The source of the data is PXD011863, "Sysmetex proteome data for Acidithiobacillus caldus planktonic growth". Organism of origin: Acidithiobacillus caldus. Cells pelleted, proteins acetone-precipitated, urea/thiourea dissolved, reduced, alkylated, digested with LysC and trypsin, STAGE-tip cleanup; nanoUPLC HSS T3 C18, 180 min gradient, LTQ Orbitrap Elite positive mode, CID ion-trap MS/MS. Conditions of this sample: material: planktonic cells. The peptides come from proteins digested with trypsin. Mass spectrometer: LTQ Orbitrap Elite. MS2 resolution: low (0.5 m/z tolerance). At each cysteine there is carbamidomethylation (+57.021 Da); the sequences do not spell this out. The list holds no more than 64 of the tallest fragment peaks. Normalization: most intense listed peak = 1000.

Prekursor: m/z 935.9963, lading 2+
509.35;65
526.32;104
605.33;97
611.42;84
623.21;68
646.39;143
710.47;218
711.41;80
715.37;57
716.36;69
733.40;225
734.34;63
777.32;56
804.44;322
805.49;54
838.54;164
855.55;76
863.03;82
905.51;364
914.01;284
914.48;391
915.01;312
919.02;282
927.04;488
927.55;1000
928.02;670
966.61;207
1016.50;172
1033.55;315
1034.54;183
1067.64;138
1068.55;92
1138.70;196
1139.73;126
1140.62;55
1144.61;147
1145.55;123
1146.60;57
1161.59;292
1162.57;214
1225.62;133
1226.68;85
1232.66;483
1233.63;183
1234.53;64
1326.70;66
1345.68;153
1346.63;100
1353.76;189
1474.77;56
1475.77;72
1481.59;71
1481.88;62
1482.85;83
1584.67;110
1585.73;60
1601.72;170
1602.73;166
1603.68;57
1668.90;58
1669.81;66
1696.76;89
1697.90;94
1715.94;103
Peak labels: 646.39: y(6) | 733.40: y(7) | 804.44: y(8) | 905.51: y(9) | 1033.55: y(10) | 1161.59: y(11) | 1232.66: y(12) | 1345.68: y(13) | 1601.72: y(15) | 526.32: b(4) | 710.47: b(6) | 838.54: b(7) | 966.61: b(8) | 1067.64: b(9) | 1138.70: b(10) | 1225.62: b(11) | 1353.76: b(13) | 1481.88: b(14) | 715.37: y(7)-H2O | 716.36: y(7)-NH3 | 1016.50: y(10)-NH3 | 1144.61: y(11)-NH3 | 509.35: b(4)-NH3 | 611.42: a(5) | 1668.90: a(16) | 927.04: p-H2O²⁺ | 711.41: b(6)+i | 734.34: y(7)+i | 805.49: y(8)+i | 1034.54: y(10)+i | 1068.55: b(9)+i | 1139.73: b(10)+i | 1145.55: y(11)-NH3+i | 1162.57: y(11)+i | 1226.68: b(11)+i | 1233.63: y(12)+i | 1346.63: y(13)+i | 1602.73: y(15)+i
Sequences that fit:
  LRQQLAQQTASGAQSQR (secure, 99%)
Modified residues: none
Explained intensity: 59%
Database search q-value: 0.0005
Protein match: OmpA-like domain-containing protein (BAE27_07260, A0A1E7YMX5)
Organism: Acidithiobacillus caldus
Residues whose order the peaks leave open: L1-R2, G12-A13, S15-R17